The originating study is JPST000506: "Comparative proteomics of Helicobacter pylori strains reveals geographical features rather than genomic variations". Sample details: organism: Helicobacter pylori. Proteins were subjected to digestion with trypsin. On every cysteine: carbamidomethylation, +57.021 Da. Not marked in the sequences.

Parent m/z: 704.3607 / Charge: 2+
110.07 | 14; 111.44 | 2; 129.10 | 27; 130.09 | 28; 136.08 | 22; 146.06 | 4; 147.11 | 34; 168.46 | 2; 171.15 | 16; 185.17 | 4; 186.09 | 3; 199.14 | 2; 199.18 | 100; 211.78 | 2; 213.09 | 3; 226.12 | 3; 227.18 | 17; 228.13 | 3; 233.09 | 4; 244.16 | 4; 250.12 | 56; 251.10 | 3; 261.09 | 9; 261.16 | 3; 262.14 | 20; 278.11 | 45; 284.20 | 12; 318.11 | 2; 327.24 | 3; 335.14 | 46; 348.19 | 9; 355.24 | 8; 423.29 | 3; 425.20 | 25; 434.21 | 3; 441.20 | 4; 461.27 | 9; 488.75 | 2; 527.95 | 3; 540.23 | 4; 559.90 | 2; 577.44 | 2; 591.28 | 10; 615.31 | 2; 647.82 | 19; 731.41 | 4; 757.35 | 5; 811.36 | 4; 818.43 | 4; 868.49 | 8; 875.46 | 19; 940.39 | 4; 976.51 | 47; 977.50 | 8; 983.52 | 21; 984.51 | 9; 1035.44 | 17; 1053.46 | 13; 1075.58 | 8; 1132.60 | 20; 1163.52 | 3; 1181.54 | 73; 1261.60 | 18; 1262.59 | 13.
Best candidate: IIGALERDDYDK (almost certain)
Calculated mass: 1406.7042 Da | Error: +1.9 ppm | Share of listed intensity explained: 51% | Neutral mass: 1406.707 Da
Peaks accounted for:
* 199.18 = a2
* 1181.54 = y10
* 147.11 = y1
* 130.09 = y1-NH3
* 129.10 = y1-H2O
* 425.20 = y3
* 136.08 = immonium Y
* 983.52 = b9
* 262.14 = y2
* 647.82 = y11++
* 1261.60 = b11
* 227.18 = b2
* 284.20 = b3
* 591.28 = y10++
* 868.49 = b8
* 355.24 = b4
* 540.23 = y4
* 940.39 = y7
* 811.36 = y6
* 327.24 = a4
Probable second peptide in the scan: NYGVTGSGNVLSNK, charge 2, m/z 705.36; its peaks: y2 261.16, b2 278.11, b3 335.14, y3 348.19, y4 461.27, y7 731.41, y8 818.43, y9 875.46, y10 976.51, y11 1075.58, y12 1132.60